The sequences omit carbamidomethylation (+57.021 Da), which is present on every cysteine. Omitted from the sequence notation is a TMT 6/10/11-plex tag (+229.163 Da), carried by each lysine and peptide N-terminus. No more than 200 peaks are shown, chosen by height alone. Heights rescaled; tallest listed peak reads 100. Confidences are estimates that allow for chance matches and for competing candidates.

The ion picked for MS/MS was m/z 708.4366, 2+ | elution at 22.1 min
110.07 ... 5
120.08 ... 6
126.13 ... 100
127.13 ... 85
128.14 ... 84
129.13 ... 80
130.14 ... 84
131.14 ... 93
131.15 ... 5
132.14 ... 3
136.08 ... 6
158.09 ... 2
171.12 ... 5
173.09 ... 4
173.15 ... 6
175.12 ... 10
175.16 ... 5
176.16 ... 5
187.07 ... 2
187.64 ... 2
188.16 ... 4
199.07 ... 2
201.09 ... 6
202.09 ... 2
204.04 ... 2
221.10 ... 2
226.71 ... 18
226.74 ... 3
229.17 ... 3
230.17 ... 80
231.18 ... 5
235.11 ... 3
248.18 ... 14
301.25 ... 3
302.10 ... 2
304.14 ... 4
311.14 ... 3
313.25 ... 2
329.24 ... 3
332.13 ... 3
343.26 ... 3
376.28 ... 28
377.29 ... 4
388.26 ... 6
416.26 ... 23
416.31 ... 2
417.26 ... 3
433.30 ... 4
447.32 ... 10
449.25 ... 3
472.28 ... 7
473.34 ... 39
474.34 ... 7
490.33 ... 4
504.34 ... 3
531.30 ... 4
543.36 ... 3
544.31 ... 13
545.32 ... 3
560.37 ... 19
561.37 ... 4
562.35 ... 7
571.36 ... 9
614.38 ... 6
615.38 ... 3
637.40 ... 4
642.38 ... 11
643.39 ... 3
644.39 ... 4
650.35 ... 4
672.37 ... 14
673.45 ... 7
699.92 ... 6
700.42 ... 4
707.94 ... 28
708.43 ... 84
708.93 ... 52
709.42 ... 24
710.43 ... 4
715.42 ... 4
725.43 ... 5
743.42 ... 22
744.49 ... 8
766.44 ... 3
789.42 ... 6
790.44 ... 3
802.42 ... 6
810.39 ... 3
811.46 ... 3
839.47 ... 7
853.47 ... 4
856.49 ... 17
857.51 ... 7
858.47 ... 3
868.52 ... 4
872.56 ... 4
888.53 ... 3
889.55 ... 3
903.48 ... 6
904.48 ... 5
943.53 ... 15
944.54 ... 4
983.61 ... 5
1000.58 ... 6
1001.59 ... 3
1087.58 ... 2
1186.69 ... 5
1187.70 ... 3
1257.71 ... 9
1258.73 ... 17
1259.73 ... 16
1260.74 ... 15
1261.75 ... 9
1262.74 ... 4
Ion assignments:
376.28: y_1
473.34: y_2
560.37: y_3
673.45: y_4
744.49: y_5
872.56: y_6
416.26: b_1
544.31: b_2
672.37: b_3
743.42: b_4
856.49: b_5
943.53: b_6
983.61: y_7-NH3
725.43: b_4-H2O
839.47: b_5-NH3
388.26: a_1
644.39: a_3
715.42: a_4
699.92: prec-NH3 2+
708.43: prec 2+
230.17: intact tag
126.13: tag reporter
127.13: tag reporter
128.14: tag reporter
129.13: tag reporter
130.14: tag reporter
131.14: tag reporter
131.15: tag reporter
132.14: tag reporter 13C
231.18: intact tag 13C
377.29: y_1 13C
417.26: b_1 13C
474.34: y_2 13C
545.32: b_2 13C
561.37: y_3 13C
700.42: prec-NH3 2+ 13C
708.93: prec 2+ 13C
857.51: b_5 13C
944.54: b_6 13C
First choice: WQQAISPK [0.99]
PTMs: only the fixed ones | Monoisotopic mass: 1414.8338 Da | Error: +17.5 ppm | Matched intensity: 71% | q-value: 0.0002 | Neutral mass: 1414.859 Da

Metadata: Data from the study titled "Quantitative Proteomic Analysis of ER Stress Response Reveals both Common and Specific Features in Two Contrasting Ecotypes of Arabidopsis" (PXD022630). Origin (species): Arabidopsis thaliana. Sample conditions: material: whole seedlings. Peptides were produced with trypsin as the protease. Mass spectrometer Q Exactive, fragmentation HCD.